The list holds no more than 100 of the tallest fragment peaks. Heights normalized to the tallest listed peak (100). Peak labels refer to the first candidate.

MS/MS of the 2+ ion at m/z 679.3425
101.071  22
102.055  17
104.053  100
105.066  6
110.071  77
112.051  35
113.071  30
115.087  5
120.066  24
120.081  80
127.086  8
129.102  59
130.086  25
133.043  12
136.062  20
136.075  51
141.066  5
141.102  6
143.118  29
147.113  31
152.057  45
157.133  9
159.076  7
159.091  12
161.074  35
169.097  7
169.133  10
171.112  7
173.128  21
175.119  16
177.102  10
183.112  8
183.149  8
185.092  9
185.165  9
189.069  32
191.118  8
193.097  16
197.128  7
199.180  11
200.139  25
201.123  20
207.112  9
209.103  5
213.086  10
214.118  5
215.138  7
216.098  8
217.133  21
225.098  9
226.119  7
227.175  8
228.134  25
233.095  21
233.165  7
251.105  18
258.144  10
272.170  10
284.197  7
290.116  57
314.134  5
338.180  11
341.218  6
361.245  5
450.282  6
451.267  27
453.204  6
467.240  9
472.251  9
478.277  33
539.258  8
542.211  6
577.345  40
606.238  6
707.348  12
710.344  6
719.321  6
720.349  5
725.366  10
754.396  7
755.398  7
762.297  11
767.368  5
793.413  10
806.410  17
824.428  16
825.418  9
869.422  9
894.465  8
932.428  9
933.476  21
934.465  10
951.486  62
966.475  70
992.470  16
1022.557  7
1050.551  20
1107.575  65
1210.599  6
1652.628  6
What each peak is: 120.066 [y1 +T]; 251.105 [y2 +M]; 228.134 [b2 +NL]; 341.218 [b3 +L]; 478.277 [b4 +H]; 577.345 [b5 +V]; 793.413 [b7 +TD]; 894.465 [b8 +T]; 951.486 [b9 +G]; 1050.551 [b10 +V]; 1107.575 [b11 +G]; 102.055 [y1-18]; 233.095 [y2-18]; 290.116 [y3-18]; 933.476 [b9-18]; 934.465 [b9-17]; 467.240 [b9-18(2+)]; 200.139 [a2]; 450.282 [a4]; 1022.557 [a10]; 214.118 [int. GVG]; 258.144 [int. TGV]; 338.180 [int. HVT]; 451.267 [int. LHVT]; 104.053 [imm. M]; 110.071 [imm. H]
Plausible peptides:
#1 NLLHVTDTGVGMT | almost certain
Mods: none | Explained intensity: 39% | From protein: Endoplasmin (Hsp90b1, P08113) | Protein positions: 143-155 | Taxon: Mus musculus | Observed mass: 1356.670 Da | Termini: one end was not made by the enzyme

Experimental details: Sample: Mus musculus. Recorded for this sample: strain: NOD; material: pancreatic islets. The protease here was trypsin. What were the spectra measured on? timsTOF. Where isotope peaks gave a fragment's charge, it was converted to its singly charged m/z.